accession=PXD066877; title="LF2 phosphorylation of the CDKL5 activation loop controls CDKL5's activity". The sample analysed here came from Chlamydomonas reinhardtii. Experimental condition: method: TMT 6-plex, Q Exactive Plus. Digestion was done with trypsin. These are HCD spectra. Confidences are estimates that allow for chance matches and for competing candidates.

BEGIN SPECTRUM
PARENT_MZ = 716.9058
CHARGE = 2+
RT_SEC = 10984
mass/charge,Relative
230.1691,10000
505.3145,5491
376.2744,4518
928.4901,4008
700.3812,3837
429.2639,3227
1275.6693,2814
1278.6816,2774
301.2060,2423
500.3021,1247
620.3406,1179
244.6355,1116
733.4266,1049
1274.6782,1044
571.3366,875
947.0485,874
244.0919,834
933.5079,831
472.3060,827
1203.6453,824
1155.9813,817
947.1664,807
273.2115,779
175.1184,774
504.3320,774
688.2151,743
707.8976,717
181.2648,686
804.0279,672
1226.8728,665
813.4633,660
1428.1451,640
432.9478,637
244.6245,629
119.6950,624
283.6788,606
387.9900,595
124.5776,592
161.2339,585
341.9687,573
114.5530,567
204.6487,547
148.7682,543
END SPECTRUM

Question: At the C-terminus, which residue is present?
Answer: Lysine, i.e. K.

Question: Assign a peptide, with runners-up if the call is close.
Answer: [TMT6plex]-AQAAEIDEK[TMT6plex]
Estimated probability: 0.99

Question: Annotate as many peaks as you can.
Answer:
230.1691	whole tag
273.2115	a1
301.2060	b1
376.2744	y1
429.2639	b2
472.3060	a3
500.3021	b3
505.3145	y2
571.3366	b4
620.3406	y3
700.3812	b5
707.8976	p-H2O^2
733.4266	y4
813.4633	b6
928.4901	b7
933.5079	y6

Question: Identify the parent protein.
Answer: Uncharacterized protein (CHLRE_01g001100v5, A0A2K3E4N7), residues 355 to 363.

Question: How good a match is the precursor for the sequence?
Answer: The theoretical value, m/z 716.9060, yields a relative error of -0.3 ppm.